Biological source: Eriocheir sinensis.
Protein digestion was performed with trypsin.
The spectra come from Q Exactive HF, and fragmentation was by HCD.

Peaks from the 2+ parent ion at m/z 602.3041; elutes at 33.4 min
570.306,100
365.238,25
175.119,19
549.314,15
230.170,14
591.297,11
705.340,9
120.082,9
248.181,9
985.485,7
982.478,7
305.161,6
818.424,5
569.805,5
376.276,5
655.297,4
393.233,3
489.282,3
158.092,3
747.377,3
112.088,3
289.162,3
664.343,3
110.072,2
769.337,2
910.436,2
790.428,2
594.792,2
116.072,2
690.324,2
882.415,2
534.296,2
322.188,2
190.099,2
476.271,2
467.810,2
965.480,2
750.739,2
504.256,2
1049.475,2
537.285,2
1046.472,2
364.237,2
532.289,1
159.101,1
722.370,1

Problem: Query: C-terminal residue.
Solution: Arginine, R.

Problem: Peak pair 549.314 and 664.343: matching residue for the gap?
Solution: Peak-to-peak difference 115.029; matches aspartate (D), residue mass 115.027.

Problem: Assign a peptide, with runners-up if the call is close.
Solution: [TMT6plex]-YM[Oxidation]DNIFR 99%

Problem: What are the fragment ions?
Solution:
112.088 → imm. R-NH3
120.082 → imm. F
158.092 → y1-NH3+
175.119 → y1+
230.170 → cleaved tag
305.161 → y2-NH3+
322.188 → y2+
365.238 → a1+
393.233 → b1+
476.271 → b2-CH4SO+
532.289 → y4-NH3+
549.314 → y4+
570.306 → prec-CH4SO++
591.297 → b3-CH4SO+
655.297 → b3+
664.343 → y5+
705.340 → b4-CH4SO+
747.377 → y6-CH4SO+
769.337 → b4+
818.424 → b5-CH4SO+
882.415 → b5+

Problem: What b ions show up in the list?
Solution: b1, b3, b4 and b5.

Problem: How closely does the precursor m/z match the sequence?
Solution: The expected m/z is 602.3051, making the error -1.7 ppm.